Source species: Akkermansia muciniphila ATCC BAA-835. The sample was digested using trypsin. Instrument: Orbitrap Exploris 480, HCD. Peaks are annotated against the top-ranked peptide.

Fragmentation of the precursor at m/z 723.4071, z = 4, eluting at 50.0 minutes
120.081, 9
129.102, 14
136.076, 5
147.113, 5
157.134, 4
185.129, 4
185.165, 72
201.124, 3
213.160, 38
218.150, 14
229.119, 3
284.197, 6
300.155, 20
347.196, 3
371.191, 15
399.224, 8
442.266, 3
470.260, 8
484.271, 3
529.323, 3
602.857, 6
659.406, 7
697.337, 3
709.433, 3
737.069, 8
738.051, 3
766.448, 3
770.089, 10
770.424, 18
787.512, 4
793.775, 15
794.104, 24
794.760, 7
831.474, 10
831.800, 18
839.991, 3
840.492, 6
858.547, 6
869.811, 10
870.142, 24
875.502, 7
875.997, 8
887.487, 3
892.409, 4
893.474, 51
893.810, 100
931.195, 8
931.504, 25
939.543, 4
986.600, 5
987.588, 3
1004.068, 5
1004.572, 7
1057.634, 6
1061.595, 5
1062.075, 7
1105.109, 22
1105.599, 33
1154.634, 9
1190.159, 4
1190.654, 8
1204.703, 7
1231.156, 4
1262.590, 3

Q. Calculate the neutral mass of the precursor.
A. Using (m/z − 1.00728) × 4, the mass is 2889.599 Da.

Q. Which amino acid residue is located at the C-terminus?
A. It is lysine (K).

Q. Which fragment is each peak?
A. {"y1 +K": 147.113, "y2 +A": 218.150, "y3 +E": 347.196, "y6 +KAI": 659.406, "y7 +K": 787.512, "y8 +A": 858.547, "y9 +Q": 986.600, "y10 +A": 1057.634, "y10(2+)": 529.323, "y11 +F": 1204.703, "y11(2+)": 602.857, "y14(2+) +DVI": 766.448, "y15(2+) +F": 839.991, "y16(2+) +A": 875.502, "y17(2+) +K": 939.543, "y18(2+) +E": 1004.068, "y19(2+) +D": 1061.595, "y20(2+) +S": 1105.109, "y20(3+)": 737.069, "y21(2+) +V": 1154.634, "y21(3+)": 770.089, "y22(2+) +A": 1190.159, "y22(3+)": 793.775, "y23(3+) +L": 831.474, "y24(3+) +D": 869.811, "y25(3+) +A": 893.474, "y26(3+) +L": 931.195, "b2 +VL": 213.160, "b3 +A": 284.197, "b4 +D": 399.224, "y1-18": 129.102, "y2-17": 201.124, "y4-18": 442.266, "a2": 185.165, "internal LA-28": 157.134, "internal LA": 185.129, "internal DL": 229.119, "internal LAD": 300.155, "internal ADLA": 371.191, "F immonium": 120.081, "y21(3+) M+1": 770.424, "y22(3+) M+1": 794.104, "y15(2+) M+1": 840.492, "y24(3+) M+1": 870.142, "y16(2+) M+1": 875.997, "y25(3+) M+1": 893.810, "y18(2+) M+1": 1004.572, "y22(2+) M+1": 1190.654}

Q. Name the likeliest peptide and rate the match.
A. VLADLAVSDEKAFDVIFAQAKKAIEAK
P(correct): 99%
Not ruled out: none

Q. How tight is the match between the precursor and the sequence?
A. With a calculated m/z of 723.4036, the error comes to +4.9 ppm.

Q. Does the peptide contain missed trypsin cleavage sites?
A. 3 missed, following K11, K21 and K22.

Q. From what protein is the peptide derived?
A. Large ribosomal subunit protein bL20 (rplT, B2ULJ1), residues 94 to 120.